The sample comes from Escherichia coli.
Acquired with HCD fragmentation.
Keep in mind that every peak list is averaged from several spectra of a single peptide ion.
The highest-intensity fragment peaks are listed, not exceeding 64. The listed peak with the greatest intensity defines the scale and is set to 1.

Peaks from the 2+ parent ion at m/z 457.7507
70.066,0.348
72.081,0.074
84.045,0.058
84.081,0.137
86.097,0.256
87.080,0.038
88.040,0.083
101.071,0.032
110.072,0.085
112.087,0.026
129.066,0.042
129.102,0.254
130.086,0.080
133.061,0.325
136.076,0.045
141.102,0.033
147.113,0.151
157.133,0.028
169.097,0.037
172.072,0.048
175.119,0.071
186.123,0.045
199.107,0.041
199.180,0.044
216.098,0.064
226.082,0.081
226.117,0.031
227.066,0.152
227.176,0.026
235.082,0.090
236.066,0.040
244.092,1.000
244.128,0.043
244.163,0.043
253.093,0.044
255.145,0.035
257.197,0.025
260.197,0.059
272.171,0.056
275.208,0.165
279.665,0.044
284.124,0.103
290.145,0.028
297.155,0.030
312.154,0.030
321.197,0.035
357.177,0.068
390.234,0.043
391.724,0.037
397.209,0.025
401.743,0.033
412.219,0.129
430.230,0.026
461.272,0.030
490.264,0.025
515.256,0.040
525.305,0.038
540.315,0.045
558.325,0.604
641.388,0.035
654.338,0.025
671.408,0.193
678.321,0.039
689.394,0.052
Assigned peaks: y1 +K 147.11, y2 +K 275.21, y3 +D 390.23, y4 +A 461.27, y5 +P 558.33, y5²⁺ 279.67, y6 +L 671.41, b2 +DQ 244.09, b3 +L 357.18, y1-H2O 129.10, y1-NH3 130.09, y2-H2O 257.20, y5-H2O 540.32, y7-NH3²⁺ 391.72, b2-H2O 226.08, b2-NH3 227.07, a1 88.04, a2 216.10, PA-CO internal 141.10, PA internal 169.10, DK internal 244.13, PAD internal 284.12, LPAD internal 397.21, PADK internal 412.22, Imm-P 70.07, Imm-Q-NH3 84.05, Imm-K-NH3 84.08, Imm-L/I 86.10, Imm-Q 101.07
Best candidate: DQLPADKK (0.99)
PTMs: none
Formula: C39H67N11O14
Matched intensity: 71%
Source protein: Superoxide dismutase [Mn] (sodA, P00448)
Location: 62-69
Species: Escherichia coli